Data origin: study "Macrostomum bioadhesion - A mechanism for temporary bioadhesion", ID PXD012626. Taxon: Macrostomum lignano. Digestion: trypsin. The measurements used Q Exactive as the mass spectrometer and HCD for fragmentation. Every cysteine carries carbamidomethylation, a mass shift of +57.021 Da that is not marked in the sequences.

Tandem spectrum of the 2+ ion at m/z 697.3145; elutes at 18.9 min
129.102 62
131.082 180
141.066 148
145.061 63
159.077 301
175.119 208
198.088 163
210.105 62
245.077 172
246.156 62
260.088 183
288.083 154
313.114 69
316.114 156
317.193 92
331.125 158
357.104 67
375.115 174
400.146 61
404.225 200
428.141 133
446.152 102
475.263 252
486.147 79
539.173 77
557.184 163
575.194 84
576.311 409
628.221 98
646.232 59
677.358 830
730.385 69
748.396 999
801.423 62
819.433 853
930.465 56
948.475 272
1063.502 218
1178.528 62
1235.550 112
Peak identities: 175.12 (y1 +R), 246.16 (y2 +A), 317.19 (y3 +A), 404.23 (y4 +S), 475.26 (y5 +A), 576.31 (y6 +T), 677.36 (y7 +T), 748.40 (y8 +A), 819.43 (y9 +A), 948.48 (y10 +E), 1063.50 (y11 +D), 1178.53 (y12 +D), 1235.55 (y13 +G), 159.08 (b2 +AS), 331.13 (b4 +GD), 446.15 (b5 +D), 575.19 (b6 +E), 646.23 (b7 +A), 730.39 (y8-H2O), 801.42 (y9-H2O), 930.47 (y10-H2O), 141.07 (b2-H2O), 198.09 (b3-H2O), 313.11 (b4-H2O), 428.14 (b5-H2O), 557.18 (b6-H2O), 628.22 (b7-H2O), 131.08 (a2), 145.06 (internal SG), 245.08 (internal DE), 260.09 (internal SGD), 288.08 (internal GDD), 316.11 (internal DEA), 375.12 (internal SGDD)
First choice: ASGDDEAATTASAAR (firm)
Formula: C53H88N18O26
Calculated mass: 1392.6117 Da
Explained intensity: 95%
Bonds covered: 13 of 14
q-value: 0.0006